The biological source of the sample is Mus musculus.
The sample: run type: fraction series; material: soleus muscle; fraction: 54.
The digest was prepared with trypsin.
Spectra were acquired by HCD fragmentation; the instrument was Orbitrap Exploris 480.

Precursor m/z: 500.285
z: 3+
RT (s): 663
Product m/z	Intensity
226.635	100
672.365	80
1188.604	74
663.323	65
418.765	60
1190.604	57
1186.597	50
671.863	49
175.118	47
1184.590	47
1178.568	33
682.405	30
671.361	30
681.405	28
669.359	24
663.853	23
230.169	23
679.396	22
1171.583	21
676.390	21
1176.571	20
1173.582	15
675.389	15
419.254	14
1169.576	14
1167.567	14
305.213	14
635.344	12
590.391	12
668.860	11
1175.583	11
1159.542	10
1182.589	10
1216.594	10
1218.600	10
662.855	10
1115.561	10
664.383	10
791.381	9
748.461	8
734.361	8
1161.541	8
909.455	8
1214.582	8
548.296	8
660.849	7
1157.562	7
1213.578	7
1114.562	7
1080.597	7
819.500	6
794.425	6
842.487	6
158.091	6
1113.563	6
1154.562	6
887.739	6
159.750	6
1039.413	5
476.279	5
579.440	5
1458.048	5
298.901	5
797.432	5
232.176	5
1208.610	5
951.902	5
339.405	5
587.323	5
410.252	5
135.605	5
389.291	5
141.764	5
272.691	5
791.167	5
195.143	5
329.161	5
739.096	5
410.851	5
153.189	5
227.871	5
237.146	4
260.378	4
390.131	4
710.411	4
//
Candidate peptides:
  [TMTpro]-NEDAGTK[TMTpro]R | 0.99
Intensity explained: 20%; Stretches of unproven order: T6-K7
Fragment matches: y1-NH3 (158.091); y1 (175.118); intact tag (305.213); y5-NH3++ (410.252); y5++ (418.765); b1 (419.254); y6++ (476.279); b2 (548.296); y2-NH3 (590.391); b3 (663.323); b4 (734.361); y4-NH3 (748.461); b5 (791.381); y5-NH3 (819.500); y7 (1080.597)